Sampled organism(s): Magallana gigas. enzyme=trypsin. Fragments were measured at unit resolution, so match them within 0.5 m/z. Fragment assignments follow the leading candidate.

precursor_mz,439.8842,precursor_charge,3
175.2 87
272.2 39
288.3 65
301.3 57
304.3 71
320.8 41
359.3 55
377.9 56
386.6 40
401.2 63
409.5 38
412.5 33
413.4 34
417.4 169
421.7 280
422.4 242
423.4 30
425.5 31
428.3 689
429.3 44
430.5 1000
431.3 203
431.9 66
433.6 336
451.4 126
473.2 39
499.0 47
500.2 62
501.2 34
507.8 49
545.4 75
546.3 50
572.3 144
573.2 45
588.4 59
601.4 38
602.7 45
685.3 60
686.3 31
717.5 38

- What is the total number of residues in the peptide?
  Peptide length = 12 residues.

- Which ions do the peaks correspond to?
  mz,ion
175.2,y1 +R
304.3,y2 +E
417.4,y3 +L
717.5,y6 +GNE
359.3,y6^2+
601.4,b6
451.4,b9^2+ +GNE
507.8,b10^2+ +L
572.3,b11^2+ +E

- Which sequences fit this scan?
  KGDQATGNELER
Confidence in the match: near certain
Other contenders: none

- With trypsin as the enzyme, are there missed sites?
  1, located after K1.

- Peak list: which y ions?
  y1, y2, y3 and y6.

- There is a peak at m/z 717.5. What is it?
  The peak at m/z 717.5 is y6: the last 6 residues (GNELER), charge 1+.

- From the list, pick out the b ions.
  b6, b9, b10 and b11.